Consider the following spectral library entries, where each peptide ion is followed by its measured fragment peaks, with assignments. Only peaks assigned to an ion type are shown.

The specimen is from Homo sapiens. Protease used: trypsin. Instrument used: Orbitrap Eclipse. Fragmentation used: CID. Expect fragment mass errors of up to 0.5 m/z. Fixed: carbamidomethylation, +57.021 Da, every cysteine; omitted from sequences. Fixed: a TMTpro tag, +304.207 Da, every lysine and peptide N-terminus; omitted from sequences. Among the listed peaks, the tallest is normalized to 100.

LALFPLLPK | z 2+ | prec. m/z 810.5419
451.36 [75%] = y1
548.40 [100%] = y2
549.36 [35%] = y2 isotope
602.38 [36%] = b3
749.50 [98%] = b4
750.52 [40%] = b4 isotope
871.63 [83%] = y5
872.68 [50%] = y5 isotope
1018.73 [30%] = y6
1072.68 [38%] = b7
How sure: 98%